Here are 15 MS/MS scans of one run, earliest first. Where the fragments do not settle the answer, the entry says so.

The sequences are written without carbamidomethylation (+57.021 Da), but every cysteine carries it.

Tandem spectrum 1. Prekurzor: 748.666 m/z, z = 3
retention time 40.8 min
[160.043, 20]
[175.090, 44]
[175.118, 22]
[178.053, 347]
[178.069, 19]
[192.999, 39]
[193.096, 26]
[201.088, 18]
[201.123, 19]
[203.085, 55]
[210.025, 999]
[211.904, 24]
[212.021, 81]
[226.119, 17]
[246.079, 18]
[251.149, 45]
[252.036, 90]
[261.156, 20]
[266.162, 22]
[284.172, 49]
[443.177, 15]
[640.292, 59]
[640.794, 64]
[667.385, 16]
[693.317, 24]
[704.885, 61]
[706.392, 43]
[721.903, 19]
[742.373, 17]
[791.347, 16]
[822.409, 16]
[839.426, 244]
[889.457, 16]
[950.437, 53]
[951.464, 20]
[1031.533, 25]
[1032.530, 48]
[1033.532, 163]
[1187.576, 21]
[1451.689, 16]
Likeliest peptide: MAEQACTTYGYQPSEELHK as its M+1 isotope (strong)
Peak identities:
a2: 175.090
b2: 203.085
y2-H2O: 266.162
y2: 284.172
y6: 742.373
y7: 839.426
y10: 1187.576
y12: 1451.689

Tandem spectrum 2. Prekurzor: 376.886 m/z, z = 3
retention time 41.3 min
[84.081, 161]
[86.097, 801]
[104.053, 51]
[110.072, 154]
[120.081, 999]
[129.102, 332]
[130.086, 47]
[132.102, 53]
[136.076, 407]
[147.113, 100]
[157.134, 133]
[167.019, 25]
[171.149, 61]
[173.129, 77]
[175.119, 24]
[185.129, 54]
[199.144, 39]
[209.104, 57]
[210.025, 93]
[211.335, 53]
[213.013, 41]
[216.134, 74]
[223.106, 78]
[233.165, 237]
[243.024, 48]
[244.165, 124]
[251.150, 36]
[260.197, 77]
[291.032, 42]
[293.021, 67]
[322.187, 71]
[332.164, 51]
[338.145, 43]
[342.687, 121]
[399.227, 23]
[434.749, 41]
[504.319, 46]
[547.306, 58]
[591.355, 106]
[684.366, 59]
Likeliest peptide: FIAIHAESKL (strong)
Peak identities:
K-NH3 immonium: 84.081
L/I immonium: 86.097
H immonium: 110.072
F immonium: 120.081
y1: 132.102
internal IA-CO: 157.134
internal IA: 185.129
internal HA: 209.104
internal SK: 216.134
a2: 233.165
internal IH: 251.150
y2: 260.197
internal AIH: 322.187
internal HAE: 338.145
y6++: 342.687
y7++: 399.227
y8++: 434.749
y5: 547.306
y6: 684.366

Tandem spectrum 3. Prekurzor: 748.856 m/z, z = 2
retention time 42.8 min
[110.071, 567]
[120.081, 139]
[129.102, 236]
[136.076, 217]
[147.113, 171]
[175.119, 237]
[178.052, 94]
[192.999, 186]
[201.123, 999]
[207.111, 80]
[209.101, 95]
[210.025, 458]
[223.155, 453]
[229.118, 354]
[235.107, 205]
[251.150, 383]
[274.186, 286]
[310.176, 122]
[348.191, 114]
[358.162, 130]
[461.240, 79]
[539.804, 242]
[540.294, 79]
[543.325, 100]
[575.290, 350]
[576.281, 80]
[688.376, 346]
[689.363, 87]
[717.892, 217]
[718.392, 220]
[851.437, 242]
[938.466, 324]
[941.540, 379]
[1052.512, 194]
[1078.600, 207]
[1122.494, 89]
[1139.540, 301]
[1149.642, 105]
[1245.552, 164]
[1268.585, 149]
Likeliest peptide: HLSSFINEEEYK as its M+1 isotope (weak)
Peak identities:
H immonium: 110.071
F immonium: 120.081
y1-H2O: 129.102
Y immonium: 136.076
y1: 147.113
a2: 223.155
b2: 251.150
y2: 310.176
internal SFI: 348.191
y10: 1245.552

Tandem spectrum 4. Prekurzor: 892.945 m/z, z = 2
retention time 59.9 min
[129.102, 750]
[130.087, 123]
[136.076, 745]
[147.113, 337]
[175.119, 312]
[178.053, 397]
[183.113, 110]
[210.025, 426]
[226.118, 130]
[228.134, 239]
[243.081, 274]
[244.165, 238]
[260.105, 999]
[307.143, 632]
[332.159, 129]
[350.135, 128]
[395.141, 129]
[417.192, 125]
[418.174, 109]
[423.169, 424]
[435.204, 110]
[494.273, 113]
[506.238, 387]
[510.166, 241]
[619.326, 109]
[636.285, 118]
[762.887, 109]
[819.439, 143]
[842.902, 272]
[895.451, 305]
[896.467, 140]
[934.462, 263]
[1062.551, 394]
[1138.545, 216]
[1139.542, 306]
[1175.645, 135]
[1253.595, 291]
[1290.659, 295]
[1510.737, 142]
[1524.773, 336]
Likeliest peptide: VCYADIKDSLLAQCK as its M+1 isotope (very strong)
Peak identities:
y1-H2O: 129.102
y1-NH3: 130.087
Y immonium: 136.076
y1: 147.113
b2: 260.105
y2: 307.143
internal YAD: 350.135
internal CYA: 395.141
b7-NH3++: 417.192
y3-NH3: 418.174
b3: 423.169
y3: 435.204
y4: 506.238
internal CYAD: 510.166
y5: 619.326
y13++: 762.887
y7: 819.439
y14++: 842.902
y8: 934.462
y9: 1062.551
y10: 1175.645
y11: 1290.659
y13: 1524.773

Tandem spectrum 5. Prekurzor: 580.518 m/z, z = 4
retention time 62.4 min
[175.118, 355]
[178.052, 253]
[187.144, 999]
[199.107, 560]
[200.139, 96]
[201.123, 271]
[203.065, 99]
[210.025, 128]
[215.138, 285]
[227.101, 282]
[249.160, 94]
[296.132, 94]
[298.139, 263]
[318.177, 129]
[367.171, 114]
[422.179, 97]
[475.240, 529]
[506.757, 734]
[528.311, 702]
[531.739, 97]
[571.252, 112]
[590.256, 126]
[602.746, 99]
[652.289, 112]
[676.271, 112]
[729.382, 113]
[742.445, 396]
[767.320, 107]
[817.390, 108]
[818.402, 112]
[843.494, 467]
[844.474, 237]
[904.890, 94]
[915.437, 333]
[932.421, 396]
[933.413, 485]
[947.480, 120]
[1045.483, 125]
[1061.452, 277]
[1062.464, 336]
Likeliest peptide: TLASHALCIFGDHQDVMSCR as its M+1 isotope (strong)
Peak identities:
y1: 175.118
a2: 187.144
b2: 215.138
internal ASH: 296.132
internal ASHA: 367.171
y3: 422.179
b13+++: 475.240
y10++: 602.746
y5: 652.289
y11++: 676.271
y6: 767.320
y15++: 904.890

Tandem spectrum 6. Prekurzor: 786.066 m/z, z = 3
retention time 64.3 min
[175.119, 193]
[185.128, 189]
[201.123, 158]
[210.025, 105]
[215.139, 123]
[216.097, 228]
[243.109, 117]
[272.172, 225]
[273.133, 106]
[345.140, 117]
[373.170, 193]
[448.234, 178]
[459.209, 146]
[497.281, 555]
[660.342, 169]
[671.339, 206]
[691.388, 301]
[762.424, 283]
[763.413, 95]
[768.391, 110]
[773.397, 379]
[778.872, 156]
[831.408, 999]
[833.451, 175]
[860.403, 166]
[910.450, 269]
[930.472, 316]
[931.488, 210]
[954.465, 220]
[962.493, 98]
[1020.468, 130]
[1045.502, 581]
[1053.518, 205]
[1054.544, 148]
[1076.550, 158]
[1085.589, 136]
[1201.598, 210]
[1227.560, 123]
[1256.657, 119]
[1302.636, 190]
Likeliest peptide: ALNDKEPWVTGVDVGNYPQPR as its M+1 isotope (very strong)
Peak identities:
y1: 175.119
b2: 185.128
internal VT: 201.123
y2: 272.172
internal DKE: 373.170
y4: 497.281
y5: 660.342
b6: 671.339
b7: 768.391
y7: 831.408
y8: 930.472
b8: 954.465
y17-H2O++: 962.493
y9: 1045.502
b9: 1053.518
y11: 1201.598
y12: 1302.636

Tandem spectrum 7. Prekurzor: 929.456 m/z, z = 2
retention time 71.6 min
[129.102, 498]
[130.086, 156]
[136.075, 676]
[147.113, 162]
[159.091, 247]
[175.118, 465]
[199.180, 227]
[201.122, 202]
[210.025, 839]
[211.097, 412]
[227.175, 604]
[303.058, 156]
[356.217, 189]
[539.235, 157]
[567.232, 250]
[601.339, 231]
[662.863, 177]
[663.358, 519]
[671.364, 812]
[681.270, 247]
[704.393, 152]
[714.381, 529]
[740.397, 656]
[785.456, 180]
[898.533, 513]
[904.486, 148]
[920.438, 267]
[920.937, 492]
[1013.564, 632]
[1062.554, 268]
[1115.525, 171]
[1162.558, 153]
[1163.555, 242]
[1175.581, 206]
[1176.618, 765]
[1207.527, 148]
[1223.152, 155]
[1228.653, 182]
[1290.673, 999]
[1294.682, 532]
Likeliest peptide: WGDAHNYDLAINAALGR as its M+1 isotope (very strong)
Peak identities:
Y immonium: 136.075
W immonium: 159.091
y1: 175.118
a5: 539.235
b5: 567.232
y6: 601.339
b6: 681.270
y13++: 714.381
y8: 785.456
y9: 898.533
precursor-NH3++: 920.438
precursor-NH3++ M+1: 920.937
y10: 1013.564
y11: 1176.618
y12: 1290.673

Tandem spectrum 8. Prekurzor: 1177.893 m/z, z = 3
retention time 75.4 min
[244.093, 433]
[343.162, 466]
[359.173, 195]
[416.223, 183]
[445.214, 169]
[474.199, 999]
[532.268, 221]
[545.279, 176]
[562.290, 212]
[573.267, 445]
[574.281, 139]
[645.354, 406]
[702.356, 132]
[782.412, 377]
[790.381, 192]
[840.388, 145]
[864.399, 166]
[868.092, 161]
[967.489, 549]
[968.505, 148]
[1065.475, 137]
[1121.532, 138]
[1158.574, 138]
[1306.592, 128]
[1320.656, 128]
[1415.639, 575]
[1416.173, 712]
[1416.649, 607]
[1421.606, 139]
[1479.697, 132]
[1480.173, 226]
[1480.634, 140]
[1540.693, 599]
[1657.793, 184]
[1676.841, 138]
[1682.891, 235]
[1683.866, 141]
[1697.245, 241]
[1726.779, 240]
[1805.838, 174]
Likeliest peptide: MVQDVKPGGVFMINCQWSDEELGQHLNAEAK as its M+1 isotope (strong)
Peak identities:
internal VQD: 343.162
b3: 359.173
b4: 474.199
y5: 532.268
b5: 573.267
y6: 645.354
y7: 782.412
y9: 967.489
y12-H2O: 1320.656
y25++: 1415.639
y26++: 1479.697
y15: 1726.779

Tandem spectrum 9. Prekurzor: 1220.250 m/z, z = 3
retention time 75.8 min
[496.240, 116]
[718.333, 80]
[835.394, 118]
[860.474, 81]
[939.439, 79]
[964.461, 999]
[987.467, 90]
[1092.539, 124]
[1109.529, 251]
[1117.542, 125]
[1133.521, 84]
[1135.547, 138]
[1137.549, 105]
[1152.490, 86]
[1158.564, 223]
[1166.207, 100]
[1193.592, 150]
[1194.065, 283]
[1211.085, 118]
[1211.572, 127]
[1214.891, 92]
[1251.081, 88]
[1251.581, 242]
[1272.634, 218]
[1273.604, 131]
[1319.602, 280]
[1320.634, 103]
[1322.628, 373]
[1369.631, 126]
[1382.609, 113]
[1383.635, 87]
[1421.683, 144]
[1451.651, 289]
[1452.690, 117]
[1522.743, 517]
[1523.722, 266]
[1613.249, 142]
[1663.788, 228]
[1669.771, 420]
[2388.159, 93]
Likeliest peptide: unassigned

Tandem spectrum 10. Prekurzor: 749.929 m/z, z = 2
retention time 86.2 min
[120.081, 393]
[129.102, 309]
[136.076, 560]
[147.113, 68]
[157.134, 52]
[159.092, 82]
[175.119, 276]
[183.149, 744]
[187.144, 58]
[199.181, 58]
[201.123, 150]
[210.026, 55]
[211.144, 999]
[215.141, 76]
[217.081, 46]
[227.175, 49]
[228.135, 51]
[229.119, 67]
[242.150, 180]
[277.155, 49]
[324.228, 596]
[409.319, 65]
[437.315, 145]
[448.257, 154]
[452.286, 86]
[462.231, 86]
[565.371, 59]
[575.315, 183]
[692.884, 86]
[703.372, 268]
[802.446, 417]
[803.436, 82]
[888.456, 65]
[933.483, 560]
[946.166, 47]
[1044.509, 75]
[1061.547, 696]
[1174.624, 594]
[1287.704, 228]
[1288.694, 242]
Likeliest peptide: LPIIMQEAWGIVK as its M+1 isotope (moderate) or LPIIQMEAWGIVK as its M+1 isotope (very weak)
Two adjacent residues could be the other way round.
Peak identities for the first candidate:
y1-H2O: 129.102
y1: 147.113
W immonium: 159.092
a2: 183.149
internal II-CO: 199.181
b2: 211.144
internal II: 227.175
b3: 324.228
a4: 409.319
b4: 437.315
y12++: 692.884
y7: 802.446
y9-NH3: 1044.509
y9: 1061.547
y10: 1174.624
y11: 1287.704

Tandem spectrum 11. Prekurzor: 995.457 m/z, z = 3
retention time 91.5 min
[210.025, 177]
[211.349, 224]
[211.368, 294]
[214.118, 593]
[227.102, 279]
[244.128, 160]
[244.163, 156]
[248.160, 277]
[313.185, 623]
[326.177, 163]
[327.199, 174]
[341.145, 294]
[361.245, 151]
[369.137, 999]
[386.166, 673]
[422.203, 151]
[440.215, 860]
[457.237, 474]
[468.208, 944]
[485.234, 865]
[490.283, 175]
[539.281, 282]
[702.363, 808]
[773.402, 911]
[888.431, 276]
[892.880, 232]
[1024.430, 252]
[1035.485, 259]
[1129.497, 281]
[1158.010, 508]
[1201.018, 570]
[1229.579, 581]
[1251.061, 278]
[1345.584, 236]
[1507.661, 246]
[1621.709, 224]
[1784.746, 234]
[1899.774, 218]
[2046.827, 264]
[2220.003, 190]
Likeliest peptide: N(+0.98)GVNVVSGPIFDYNYDGHFDAPDEITK (moderate) or NGVN(+0.98)VVSGPIFDYNYDGHFDAPDEITK (very weak)
Peak identities for the first candidate:
internal VN: 214.118
a3: 244.128
y2: 248.160
internal VNV: 313.185
y3: 361.245
b4-NH3: 369.137
b4: 386.166
a5: 457.237
b5-NH3: 468.208
b5: 485.234
y4: 490.283
y6: 702.363
y7: 773.402
y8: 888.431
y15++: 892.880
y9: 1035.485
y21++: 1201.018
y11: 1229.579
y13: 1507.661
y14: 1621.709
y15: 1784.746
y16: 1899.774

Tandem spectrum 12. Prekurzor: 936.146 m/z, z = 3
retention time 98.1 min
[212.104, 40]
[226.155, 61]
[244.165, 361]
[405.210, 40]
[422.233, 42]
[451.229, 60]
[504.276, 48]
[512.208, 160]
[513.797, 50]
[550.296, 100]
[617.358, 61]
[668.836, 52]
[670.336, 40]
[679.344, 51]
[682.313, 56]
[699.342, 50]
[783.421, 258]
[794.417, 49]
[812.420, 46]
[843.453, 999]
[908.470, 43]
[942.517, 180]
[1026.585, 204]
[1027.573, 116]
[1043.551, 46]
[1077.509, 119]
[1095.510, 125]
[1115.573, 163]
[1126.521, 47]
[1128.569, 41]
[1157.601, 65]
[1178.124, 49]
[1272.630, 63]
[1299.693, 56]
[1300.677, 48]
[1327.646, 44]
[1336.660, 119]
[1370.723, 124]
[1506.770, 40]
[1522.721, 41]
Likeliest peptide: QNTNALGIIFPNSYDNTVPELVTER as its M+1 isotope (strong)
Peak identities:
internal PN: 212.104
y3: 405.210
y7++: 422.233
y4: 504.276
b5-NH3: 512.208
y5: 617.358
b7-NH3: 682.313
b7: 699.342
b8-H2O: 794.417
b8: 812.420
y7: 843.453
b9-NH3: 908.470
y8: 942.517
y9: 1043.551
y10: 1157.601
y11: 1272.630
b13: 1370.723
y13: 1522.721

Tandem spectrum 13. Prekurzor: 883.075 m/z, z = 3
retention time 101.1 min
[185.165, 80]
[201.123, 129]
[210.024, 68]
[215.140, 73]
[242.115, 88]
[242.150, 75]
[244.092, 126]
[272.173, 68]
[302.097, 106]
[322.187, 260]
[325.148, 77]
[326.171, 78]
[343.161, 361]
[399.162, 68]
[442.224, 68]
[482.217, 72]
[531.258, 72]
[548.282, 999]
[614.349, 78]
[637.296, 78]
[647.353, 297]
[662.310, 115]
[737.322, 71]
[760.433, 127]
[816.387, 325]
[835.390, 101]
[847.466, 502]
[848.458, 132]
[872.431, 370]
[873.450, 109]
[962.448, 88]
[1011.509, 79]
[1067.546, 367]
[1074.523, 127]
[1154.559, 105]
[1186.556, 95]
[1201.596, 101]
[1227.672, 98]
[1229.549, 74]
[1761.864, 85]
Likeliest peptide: QDVVGYIDDCVNNSGYSLVPEFR as its M+1 isotope (weak) or QDVVGYIDDCVN(+0.98)NSGYSLVPEFR (very weak) or QDVVGYIDDCVNN(+0.98)SGYSLVPEFR (very weak)
A deamidated peptide is hard to tell from a heavier isotope of the unmodified one.
Peak identities for the first candidate:
internal SL: 201.123
b2: 244.092
y2: 322.187
b3-H2O: 325.148
internal VPE: 326.171
b3: 343.161
b4: 442.224
b5-NH3: 482.217
y4-NH3: 531.258
y4: 548.282
y5: 647.353
b6: 662.310
y6: 760.433
y7: 847.466
y9: 1067.546

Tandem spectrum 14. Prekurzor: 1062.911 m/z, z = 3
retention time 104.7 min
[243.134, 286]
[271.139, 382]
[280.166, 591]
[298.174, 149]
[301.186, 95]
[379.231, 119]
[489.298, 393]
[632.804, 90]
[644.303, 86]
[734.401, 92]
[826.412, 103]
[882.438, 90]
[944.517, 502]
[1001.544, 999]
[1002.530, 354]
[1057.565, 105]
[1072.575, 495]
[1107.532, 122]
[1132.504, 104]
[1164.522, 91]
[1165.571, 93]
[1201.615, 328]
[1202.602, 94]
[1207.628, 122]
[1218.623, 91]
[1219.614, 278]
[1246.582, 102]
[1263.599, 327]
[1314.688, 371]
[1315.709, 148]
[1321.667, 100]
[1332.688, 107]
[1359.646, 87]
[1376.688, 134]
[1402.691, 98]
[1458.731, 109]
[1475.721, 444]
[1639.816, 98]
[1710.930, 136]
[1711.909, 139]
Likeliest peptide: IGM(+15.99)TQIFNADGVLVPVTVLEAGPCVVTQIK as its M+1 isotope (strong)
Peak identities:
internal LE: 243.134
internal PVT-H2O: 280.166
internal PVT: 298.174
y4: 489.298
y8: 944.517
y9: 1001.544
y10: 1072.575
b11: 1164.522
y11: 1201.615
b12-NH3: 1246.582
b12: 1263.599
y12: 1314.688
b13-NH3: 1359.646
b13: 1376.688
b14-NH3: 1458.731
b14: 1475.721
y16: 1710.930

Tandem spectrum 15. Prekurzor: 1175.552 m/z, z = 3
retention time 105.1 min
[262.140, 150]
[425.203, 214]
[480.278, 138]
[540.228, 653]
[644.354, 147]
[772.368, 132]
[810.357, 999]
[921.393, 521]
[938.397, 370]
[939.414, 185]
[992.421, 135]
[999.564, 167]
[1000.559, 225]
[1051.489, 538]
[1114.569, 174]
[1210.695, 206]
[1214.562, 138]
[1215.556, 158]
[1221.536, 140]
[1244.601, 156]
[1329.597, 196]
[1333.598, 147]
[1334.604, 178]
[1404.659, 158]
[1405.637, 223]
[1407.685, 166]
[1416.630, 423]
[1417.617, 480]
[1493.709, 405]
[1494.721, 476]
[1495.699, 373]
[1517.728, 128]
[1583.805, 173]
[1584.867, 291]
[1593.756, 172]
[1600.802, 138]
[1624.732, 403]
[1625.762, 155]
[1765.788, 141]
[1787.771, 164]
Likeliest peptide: IAPLSAYDQGCVELIQNSFSDYLQGNVDYDK as its M+2 isotope (moderate) or IAPLSAYDQGCVELIQN(+0.98)SFSDYLQGNVDYDK as its M+1 isotope (very weak)
A deamidated peptide is hard to tell from a heavier isotope of the unmodified one.
Peak identities for the first candidate:
y2: 262.140
y3: 425.203
y4: 540.228
y7: 810.357
y8-NH3: 921.393
y16-NH3++: 938.397
y9: 1051.489
y10: 1214.562
y10 M+1: 1215.556
y11: 1329.597
b13: 1404.659
y12: 1416.630
b14: 1517.728

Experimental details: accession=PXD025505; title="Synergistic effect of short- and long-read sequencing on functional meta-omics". Recorded for this sample: organism: human gut metagenome; material: feces; clinical group: healthy; extract: protein fraction from sequential DNA/RNA/protein extraction, in-gel tryptic digest. Digestion enzyme: trypsin. The peptides were measured on Q Exactive HF.